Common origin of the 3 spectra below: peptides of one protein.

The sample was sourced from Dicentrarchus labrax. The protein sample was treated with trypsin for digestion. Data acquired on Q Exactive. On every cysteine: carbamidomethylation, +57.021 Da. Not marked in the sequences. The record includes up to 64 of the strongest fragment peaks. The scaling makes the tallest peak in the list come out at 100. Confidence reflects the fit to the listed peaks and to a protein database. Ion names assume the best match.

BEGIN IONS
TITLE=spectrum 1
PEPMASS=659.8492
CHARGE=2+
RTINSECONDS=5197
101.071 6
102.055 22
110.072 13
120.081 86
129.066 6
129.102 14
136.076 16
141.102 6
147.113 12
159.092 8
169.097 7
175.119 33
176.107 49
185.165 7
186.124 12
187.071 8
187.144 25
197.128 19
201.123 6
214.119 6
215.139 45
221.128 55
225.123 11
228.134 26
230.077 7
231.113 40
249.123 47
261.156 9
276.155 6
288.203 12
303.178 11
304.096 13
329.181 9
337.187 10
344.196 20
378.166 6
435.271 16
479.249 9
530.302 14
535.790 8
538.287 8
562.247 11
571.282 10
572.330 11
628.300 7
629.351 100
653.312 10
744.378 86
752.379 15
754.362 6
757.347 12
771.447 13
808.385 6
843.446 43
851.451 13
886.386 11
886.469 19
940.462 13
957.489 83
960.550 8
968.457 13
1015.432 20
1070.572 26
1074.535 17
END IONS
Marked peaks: 175.12 y1, 288.20 y2, 435.27 y3, 572.33 y4, 629.35 y5, 744.38 y6, 843.45 y7, 957.49 y8, 479.25 y8²⁺, 1070.57 y9, 535.79 y9²⁺, 249.12 b2, 940.46 y8-NH3, 231.11 b2-H2O, 344.20 b3-H2O, 221.13 a2, 186.12 internal-NV-CO, 187.14 internal-TI-CO, 197.13 internal-TI-H2O, 214.12 internal-NV, 215.14 internal-TI, 228.13 internal-IN, 329.18 internal-TIN, 110.07 imm(H), 120.08 imm(F)
Ranking:
* FTINVDGHFLR (99%)
Likely co-fragmented peptide: LRGEDGEEELVVDYVEK (3+, m/z 660.33): 147.11 y1, 276.16 y2, 538.29 y4, 571.28 b5, 628.30 b6, 653.31 y5, 752.38 y6, 757.35 b7, 851.45 y7, 886.39 b8, 1015.43 b9

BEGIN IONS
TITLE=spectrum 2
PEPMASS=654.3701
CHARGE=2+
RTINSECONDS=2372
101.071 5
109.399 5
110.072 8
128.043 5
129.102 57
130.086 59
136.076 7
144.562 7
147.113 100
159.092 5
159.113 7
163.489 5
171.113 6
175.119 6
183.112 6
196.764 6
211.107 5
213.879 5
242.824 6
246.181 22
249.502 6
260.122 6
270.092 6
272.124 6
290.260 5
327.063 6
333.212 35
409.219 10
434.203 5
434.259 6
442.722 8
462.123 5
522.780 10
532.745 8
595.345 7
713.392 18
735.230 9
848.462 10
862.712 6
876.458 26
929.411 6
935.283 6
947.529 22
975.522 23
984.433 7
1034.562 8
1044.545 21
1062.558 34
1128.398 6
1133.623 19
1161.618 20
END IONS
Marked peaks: 147.11 y1, 246.18 y2, 333.21 y3, 595.35 y5, 171.11 b2, 713.39 b7, 876.46 b8, 975.52 b9, 1062.56 b10, 1161.62 b11, 129.10 y1-H2O, 130.09 y1-NH3, 1044.55 b10-H2O, 522.78 b10-H2O²⁺, 848.46 a8, 947.53 a9, 1034.56 a10, 1133.62 a11, 136.08 imm(Y)
Ranking:
* LGSLRGEYVSVK (99%)

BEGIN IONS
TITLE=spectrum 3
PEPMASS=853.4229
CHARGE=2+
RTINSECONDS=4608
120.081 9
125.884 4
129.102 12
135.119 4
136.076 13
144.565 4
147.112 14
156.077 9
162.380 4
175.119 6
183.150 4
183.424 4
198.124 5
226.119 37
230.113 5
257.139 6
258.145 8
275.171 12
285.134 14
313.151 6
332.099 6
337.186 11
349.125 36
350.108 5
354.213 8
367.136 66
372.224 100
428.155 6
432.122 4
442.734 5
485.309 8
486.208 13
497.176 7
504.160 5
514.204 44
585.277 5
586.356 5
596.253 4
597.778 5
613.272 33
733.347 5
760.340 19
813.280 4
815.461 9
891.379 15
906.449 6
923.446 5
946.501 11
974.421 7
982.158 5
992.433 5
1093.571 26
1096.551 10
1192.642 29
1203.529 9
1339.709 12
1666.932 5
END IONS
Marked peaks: 147.11 y1, 275.17 y2, 372.22 y3, 485.31 y4, 586.36 y5, 815.46 y7, 946.50 y8, 1093.57 y9, 1192.64 y10, 1339.71 y11, 367.14 b3, 514.20 b4, 613.27 b5, 760.34 b6, 891.38 b7, 992.43 b8, 129.10 y1-H2O, 258.15 y2-NH3, 354.21 y3-H2O, 349.13 b3-H2O, 350.11 b3-NH3, 497.18 b4-NH3, 974.42 b8-H2O, 1203.53 b10-H2O, 486.21 a4, 585.28 a5, 198.12 internal-PQ-CO, 226.12 internal-PQ, 230.11 internal-TQ, 257.14 internal-HF-CO, 285.13 internal-HF, 120.08 imm(F)
Ranking:
* NDHFVFMTQTLPQK (99%)

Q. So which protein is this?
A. Carboxylesterase 2b (ces2b, A0A8P4GEB0).

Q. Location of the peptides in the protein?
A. LGSLRGEYVSVK (33-44), FTINVDGHFLR (307-317), NDHFVFMTQTLPQK (1064-1077).

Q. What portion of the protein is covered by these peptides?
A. They cover 3% of the protein, 37 of its 1088 residues.